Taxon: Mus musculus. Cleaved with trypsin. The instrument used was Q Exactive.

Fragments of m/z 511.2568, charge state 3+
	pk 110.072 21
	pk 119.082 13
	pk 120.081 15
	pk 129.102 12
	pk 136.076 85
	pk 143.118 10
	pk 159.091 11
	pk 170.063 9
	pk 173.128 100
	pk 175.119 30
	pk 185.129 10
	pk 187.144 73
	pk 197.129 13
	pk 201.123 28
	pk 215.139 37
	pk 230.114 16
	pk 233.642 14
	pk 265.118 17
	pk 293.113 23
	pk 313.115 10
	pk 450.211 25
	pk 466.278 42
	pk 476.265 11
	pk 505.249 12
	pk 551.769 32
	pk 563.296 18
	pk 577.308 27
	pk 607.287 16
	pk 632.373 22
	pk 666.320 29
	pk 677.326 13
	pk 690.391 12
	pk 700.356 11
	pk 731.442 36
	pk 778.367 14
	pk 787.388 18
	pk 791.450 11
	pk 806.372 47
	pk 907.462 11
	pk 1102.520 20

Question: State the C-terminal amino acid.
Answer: Arginine (R)

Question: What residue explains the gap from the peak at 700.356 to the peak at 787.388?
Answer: The observed gap, 87.032, agrees with the residue mass of serine (S), 87.032.

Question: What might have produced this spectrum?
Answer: SLTQSDISHIGSMR, probability 0.99

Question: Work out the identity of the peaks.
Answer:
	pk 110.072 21 immonium H
	pk 119.082 13 ?
	pk 120.081 15 ?
	pk 129.102 12 ?
	pk 136.076 85 ?
	pk 143.118 10 ?
	pk 159.091 11 ?
	pk 170.063 9 ?
	pk 173.128 100 a2
	pk 175.119 30 y1
	pk 185.129 10 ?
	pk 187.144 73 ?
	pk 197.129 13 ?
	pk 201.123 28 b2
	pk 215.139 37 ?
	pk 230.114 16 ?
	pk 233.642 14 ?
	pk 265.118 17 ?
	pk 293.113 23 ?
	pk 313.115 10 ?
	pk 450.211 25 y4
	pk 466.278 42 ?
	pk 476.265 11 ?
	pk 505.249 12 parent-H2O+++
	pk 551.769 32 y10++
	pk 563.296 18 y5
	pk 577.308 27 ?
	pk 607.287 16 y11-NH3++
	pk 632.373 22 ?
	pk 666.320 29 y12++
	pk 677.326 13 ?
	pk 690.391 12 ?
	pk 700.356 11 y6
	pk 731.442 36 ?
	pk 778.367 14 ?
	pk 787.388 18 y7
	pk 791.450 11 ?
	pk 806.372 47 ?
	pk 907.462 11 ?
	pk 1102.520 20 y10

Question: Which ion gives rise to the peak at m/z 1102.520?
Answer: What appears at m/z 1102.520 is y10, namely the last 10 residues (SDISHIGSMR), charge 1+.

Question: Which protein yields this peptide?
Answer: Core histone macro-H2A.2 (Macroh2a2, Q8CCK0), residues 198 to 211; number of other genes with the same peptide: 1.

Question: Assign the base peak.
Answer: Ion a2 is the peak at m/z 173.128: the first 2 residues (SL), charge 1+, minus CO.

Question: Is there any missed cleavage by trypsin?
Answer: It has none.